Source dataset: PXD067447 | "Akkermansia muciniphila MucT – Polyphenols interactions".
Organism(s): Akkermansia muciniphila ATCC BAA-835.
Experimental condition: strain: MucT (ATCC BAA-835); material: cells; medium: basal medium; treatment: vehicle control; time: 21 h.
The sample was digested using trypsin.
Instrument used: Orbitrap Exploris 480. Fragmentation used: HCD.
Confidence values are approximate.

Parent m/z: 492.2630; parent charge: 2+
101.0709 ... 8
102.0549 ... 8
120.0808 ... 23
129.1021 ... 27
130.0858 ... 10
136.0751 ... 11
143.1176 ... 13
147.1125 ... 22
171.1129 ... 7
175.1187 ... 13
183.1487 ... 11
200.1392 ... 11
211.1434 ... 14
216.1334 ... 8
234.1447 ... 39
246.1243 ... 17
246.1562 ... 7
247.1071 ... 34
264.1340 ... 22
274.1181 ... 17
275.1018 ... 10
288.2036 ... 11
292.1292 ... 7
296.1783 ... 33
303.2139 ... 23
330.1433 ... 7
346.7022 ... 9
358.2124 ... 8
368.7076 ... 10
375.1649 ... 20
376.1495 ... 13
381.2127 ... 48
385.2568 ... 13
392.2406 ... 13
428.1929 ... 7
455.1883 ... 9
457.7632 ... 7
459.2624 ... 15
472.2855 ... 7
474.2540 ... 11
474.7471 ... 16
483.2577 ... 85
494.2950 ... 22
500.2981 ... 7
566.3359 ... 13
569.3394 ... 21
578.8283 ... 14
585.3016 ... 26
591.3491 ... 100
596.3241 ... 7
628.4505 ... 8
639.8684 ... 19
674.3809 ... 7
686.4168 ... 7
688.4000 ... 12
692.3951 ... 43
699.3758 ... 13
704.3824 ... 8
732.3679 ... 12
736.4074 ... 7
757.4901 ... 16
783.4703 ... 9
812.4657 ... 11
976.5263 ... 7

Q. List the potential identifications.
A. QYTPLFSK, secure

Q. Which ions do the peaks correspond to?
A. y1 147.1125; y2 234.1447; y3 381.2127; y4 494.2950; y5 591.3491; y5^2 296.1783; y6 692.3951; y6^2 346.7022; b2 292.1292; y1-18 129.1021; y1-17 130.0858; y2-18 216.1334; y6-18 674.3809; b2-18 274.1181; b2-17 275.1018; b3-18 375.1649; b3-17 376.1495; b5-18 585.3016; b6-18 732.3679; a1 101.0709; a2 264.1340; parent-18^2 483.2577; int. PL-28 183.1487; int. PL 211.1434; int. PLF 358.2124; int. TPLF 459.2624; Imm-F 120.0808; Imm-Y 136.0751